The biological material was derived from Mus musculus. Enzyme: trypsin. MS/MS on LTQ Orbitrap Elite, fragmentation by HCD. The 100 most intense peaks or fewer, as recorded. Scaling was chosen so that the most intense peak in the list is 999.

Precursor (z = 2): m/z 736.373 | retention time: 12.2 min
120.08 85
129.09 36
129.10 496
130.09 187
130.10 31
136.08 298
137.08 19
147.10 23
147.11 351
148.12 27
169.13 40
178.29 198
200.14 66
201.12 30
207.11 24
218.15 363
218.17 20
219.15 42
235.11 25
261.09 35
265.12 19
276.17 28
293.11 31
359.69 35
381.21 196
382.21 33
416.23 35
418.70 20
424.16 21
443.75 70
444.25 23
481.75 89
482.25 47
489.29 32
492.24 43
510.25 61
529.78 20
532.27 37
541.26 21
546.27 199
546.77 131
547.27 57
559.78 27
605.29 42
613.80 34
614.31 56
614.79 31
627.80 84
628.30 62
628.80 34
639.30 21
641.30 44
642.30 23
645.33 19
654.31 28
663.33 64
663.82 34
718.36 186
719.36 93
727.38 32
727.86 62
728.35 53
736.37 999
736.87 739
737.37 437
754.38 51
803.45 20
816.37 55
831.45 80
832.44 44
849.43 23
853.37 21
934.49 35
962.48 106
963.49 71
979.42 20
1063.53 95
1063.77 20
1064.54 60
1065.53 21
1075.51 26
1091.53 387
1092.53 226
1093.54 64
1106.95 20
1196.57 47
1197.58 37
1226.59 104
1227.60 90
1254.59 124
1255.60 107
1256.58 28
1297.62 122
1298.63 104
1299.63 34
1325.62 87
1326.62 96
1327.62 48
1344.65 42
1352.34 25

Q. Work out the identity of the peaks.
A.
147.11	y1 +K
218.15	y2 +A
381.21	y3 +Y
510.25	y4 +E
641.30	y5 +M
754.38	y6 +L
1196.57	y10
276.17	b2 +FK
489.29	b4 +GR
718.36	b6 +ND
359.69	b6²⁺
831.45	b7 +L
416.23	b7²⁺
962.48	b8 +M
481.75	b8²⁺
1091.53	b9 +E
546.27	b9²⁺
1254.59	b10 +Y
627.80	b10²⁺
1325.62	b11 +A
663.33	b11²⁺
129.10	y1-H2O
130.09	y1-NH3
200.14	y2-H2O
201.12	y2-NH3
492.24	y4-H2O
654.31	b11-H2O²⁺
803.45	a7
934.49	a8
1063.53	a9
1226.59	a10
1297.62	a11
727.86	precursor-NH3²⁺
736.37	precursor²⁺
207.11	int. YA-CO
235.11	int. YA
261.09	int. ME
265.12	int. EY-CO
293.11	int. EY
120.08	immonium F
136.08	immonium Y
130.10	y1-H2O iso1
137.08	immonium Y iso1
148.12	y1 iso1
219.15	y2 iso1
382.21	y3 iso1
482.25	b8²⁺ iso1
546.77	b9²⁺ iso1
547.27	b9²⁺ iso2
628.30	b10²⁺ iso1
628.80	b10²⁺ iso2
642.30	y5 iso1
719.36	b6 iso1
736.87	precursor²⁺ iso1
737.37	precursor²⁺ iso2
832.44	b7 iso1
963.49	b8 iso1
1064.54	a9 iso1
1065.53	a9 iso2
1092.53	b9 iso1
1093.54	b9 iso2
1197.58	y10 iso1
1227.60	a10 iso1
1255.60	b10 iso1
1298.63	a11 iso1
1299.63	a11 iso2
1326.62	b11 iso1
1327.62	b11 iso2

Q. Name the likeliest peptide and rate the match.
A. FKGRNDLMEYAK (prob. 99%)

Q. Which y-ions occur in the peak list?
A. y1, y2, y3, y4, y5, y6 and y10.

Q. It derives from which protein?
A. Argininosuccinate synthase (Ass1, P16460), residues 154 to 165.

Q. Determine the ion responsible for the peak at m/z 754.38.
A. m/z 754.38 is due to y6, that is, the last 6 residues (LMEYAK), charge 1+.

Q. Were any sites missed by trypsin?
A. 2, located after K2 and R4.